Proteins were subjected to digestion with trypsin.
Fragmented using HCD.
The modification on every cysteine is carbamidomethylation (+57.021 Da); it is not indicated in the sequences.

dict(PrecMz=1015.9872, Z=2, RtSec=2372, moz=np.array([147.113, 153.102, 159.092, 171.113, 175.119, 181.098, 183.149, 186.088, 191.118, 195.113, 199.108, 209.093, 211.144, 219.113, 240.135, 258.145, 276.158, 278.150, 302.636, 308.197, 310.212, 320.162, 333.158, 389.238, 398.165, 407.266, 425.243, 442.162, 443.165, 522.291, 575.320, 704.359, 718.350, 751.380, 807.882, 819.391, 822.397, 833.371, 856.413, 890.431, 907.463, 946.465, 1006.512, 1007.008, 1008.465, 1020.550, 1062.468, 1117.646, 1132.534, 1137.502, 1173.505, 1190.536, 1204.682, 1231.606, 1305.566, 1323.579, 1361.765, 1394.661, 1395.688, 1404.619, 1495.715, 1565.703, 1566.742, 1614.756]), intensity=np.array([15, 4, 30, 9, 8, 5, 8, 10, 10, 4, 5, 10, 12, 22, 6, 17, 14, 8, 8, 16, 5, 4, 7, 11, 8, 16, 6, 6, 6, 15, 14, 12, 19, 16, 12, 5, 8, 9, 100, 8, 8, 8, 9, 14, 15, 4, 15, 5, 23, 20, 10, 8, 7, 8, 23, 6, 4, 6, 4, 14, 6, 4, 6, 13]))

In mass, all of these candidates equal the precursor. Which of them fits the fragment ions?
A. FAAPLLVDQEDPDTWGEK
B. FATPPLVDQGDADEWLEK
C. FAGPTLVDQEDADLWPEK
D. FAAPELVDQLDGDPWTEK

B, sequence FATPPLVDQGDADEWLEK.

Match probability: 0.99
Explained peaks:
y15 2+	856.413
Imm-W	159.092
y11	1305.566
b2	219.113
y2-H2O	258.145
int PPL	308.197
int PPLV	407.266
y1	147.113
int PPLVD	522.291
y9	1062.468
y4	575.320
y12	1404.619
y2	276.158
y14	1614.756
y5	704.359
y14 2+	807.882
int PL	211.144
y3	389.238
int QG	186.088
a2	191.118
y10-NH3	1173.505
int TP-CO	171.113
int PL-CO	183.149
y7	890.431
y10	1190.536
int PLVD	425.243
int TP-H2O	181.098
int TP	199.108
int PLV	310.212
y6	819.391
b3	320.162
int PP	195.113